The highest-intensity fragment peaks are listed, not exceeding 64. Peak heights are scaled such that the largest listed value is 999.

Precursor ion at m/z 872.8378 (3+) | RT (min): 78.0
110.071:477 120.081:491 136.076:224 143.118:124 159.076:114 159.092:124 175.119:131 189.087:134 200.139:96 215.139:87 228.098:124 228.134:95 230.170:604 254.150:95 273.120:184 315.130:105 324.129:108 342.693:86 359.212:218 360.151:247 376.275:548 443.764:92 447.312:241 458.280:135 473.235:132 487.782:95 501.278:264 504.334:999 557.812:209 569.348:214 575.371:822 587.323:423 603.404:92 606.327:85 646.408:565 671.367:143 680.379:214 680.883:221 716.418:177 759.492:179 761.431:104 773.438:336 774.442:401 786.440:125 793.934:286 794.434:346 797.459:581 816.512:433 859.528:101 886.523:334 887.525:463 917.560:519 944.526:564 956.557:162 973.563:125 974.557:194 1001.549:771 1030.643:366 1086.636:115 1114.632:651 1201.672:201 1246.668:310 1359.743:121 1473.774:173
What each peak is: 376.275 (y1 +K(tmt)) | 447.312 (y2 +A) | 504.334 (y3 +G) | 575.371 (y4 +A) | 646.408 (y5 +A) | 759.492 (y6 +L) | 816.512 (y7 +G) | 917.560 (y8 +T) | 1030.643 (y9 +I) | 458.280 (b1 +(tmt)-K(succ)) | 587.323 (b2 +E) | 342.693 (b3^2+ +P) | 797.459 (b4 +L) | 944.526 (b5 +F) | 1001.549 (b6 +G) | 501.278 (b6^2+) | 1114.632 (b7 +I) | 1201.672 (b8 +S) | 1359.743 (b10 +TG) | 1473.774 (b11 +N) | 793.934 (b12^2+ +I) | 671.367 (b10-H2O^2+) | 1086.636 (a7) | 159.076 (TG internal) | 189.087 (ST internal) | 200.139 (NI-CO internal) | 215.139 (IT internal) | 228.134 (NI internal) | 273.120 (TGN internal) | 360.151 (STGN internal) | 120.081 (Imm-F) | 230.170 (cleaved tag) | 794.434 (b12^2+ iso1)
Matches:
1. (tmt)-K(succ)EPLFGISTGNIITGLAAGAK(tmt) (90%)
Chemical formula: C113[13C]8H200N26[15N]2O35; Monoisotopic mass: 2615.4940 Da; Error: -0.9 ppm; Matched intensity: 66%; Bond coverage: 19 of 20; Taxon: Mus musculus; Residues whose order the peaks leave open: T9-G10

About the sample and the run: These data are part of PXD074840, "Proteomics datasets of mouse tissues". Sample: Mus musculus. Sample details: strain: C57BL/6N; sex: male and female mixed in TMT set. The digest was prepared with trypsin. The instrument was Orbitrap Exploris 240, and the fragmentation method was HCD.